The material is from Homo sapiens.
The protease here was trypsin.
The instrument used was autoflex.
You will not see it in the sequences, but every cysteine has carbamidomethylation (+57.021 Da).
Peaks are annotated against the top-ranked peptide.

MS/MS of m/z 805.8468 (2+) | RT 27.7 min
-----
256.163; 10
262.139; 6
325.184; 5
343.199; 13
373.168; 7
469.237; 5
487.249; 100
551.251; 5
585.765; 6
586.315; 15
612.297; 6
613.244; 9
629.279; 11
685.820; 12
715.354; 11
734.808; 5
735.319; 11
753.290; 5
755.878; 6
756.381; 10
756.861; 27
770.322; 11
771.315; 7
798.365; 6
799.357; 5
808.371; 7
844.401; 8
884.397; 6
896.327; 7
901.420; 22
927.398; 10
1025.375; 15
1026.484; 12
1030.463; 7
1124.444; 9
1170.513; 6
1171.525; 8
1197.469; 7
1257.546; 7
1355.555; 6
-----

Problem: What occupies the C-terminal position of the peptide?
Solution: Lysine (K)

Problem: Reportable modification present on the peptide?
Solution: Yes, list phosphorylation on S6.

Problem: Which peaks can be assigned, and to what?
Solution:
b3+: 256.163
y2+: 262.139
b4-H2O+: 325.184
b4+: 343.199
y3-NH3+: 373.168
y4-H2O+: 469.237
y4+: 487.249
y11-H3PO4++: 585.765
y5+: 586.315
b7-H3PO4+: 612.297
y12-H3PO4++: 629.279
y13-H3PO4++: 685.820
y6+: 715.354
y13++: 734.808
prec-H3PO4++: 756.861
y14++: 770.322
b9-H3PO4+: 798.365
y7+: 844.401
y8-NH3+: 884.397
b9+: 896.327
y8+: 901.420
b10-H3PO4+: 927.398
b10+: 1025.375
b11-H3PO4+: 1026.484
y9+: 1030.463
b11+: 1124.444
y11-H3PO4+: 1170.513
y11-H3PO4+ iso1: 1171.525
y10+: 1197.469
y12-H3PO4+: 1257.546
y12+: 1355.555

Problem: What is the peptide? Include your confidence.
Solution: AALSAS(ph)EGEEVPQDK
Match probability: 98%